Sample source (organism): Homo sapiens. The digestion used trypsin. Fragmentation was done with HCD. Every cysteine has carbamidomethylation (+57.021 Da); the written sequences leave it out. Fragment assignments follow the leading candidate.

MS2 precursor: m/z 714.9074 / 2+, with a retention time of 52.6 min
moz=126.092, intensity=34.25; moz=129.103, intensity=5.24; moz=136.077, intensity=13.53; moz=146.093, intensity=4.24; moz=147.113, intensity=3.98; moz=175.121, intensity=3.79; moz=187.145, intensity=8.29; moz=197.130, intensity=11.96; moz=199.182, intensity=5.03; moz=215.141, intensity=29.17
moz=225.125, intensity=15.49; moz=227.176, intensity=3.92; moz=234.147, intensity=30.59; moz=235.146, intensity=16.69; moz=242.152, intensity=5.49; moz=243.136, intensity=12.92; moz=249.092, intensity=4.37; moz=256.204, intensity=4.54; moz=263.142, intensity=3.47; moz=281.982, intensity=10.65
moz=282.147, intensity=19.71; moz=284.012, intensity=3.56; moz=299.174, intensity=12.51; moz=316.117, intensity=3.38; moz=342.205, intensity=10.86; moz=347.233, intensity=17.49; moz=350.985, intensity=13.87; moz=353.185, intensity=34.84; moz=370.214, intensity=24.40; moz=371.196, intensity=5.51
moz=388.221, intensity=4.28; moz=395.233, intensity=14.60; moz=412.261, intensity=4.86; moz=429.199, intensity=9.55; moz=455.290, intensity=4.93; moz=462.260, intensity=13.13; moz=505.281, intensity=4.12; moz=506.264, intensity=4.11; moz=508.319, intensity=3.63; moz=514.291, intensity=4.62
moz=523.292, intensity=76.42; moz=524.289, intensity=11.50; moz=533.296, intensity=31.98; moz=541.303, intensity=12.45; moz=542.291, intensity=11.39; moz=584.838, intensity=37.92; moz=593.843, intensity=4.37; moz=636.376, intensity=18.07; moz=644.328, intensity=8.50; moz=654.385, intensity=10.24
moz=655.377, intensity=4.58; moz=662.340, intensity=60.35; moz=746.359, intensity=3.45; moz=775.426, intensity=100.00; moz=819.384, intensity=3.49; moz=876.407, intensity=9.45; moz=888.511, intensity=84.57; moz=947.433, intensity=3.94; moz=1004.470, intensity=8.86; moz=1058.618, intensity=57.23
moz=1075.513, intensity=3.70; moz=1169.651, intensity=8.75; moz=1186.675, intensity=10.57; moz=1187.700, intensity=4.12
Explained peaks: {"147.113": "y1 +K", "234.147": "y2 +S", "347.233": "y3 +I", "462.260": "y4 +D", "533.296": "y5 +A", "662.340": "y6 +E", "775.426": "y7 +I", "388.221": "y7^2", "888.511": "y8 +L", "1058.618": "y9 +K(ac)", "1186.675": "y10 +Q", "593.843": "y10^2", "243.136": "b2 +EL", "371.196": "b3 +Q", "541.303": "b4 +K(ac)", "654.385": "b5 +L", "129.103": "y1-18", "644.328": "y6-18", "1169.651": "y10-17", "584.838": "y10-18^2", "225.125": "b2-18", "353.185": "b3-18", "523.292": "b4-18", "636.376": "b5-18", "215.141": "a2", "199.182": "internal LI-28", "227.176": "internal LI", "242.152": "internal LQ", "299.174": "internal QK(ac)", "316.117": "internal EAD", "412.261": "internal LQK(ac)", "429.199": "internal IEAD", "126.092": "imm. K(ac)-17"}
Leading candidate: ELQK(ac)LIEADISK (firm)
Precursor mass error: +9.2 ppm | Intensity explained: 75% | Bond coverage: 10 of 11 | Organism: Homo sapiens | Observed mass: 1427.800 Da | Order not fixed by the main ion series: E1-L2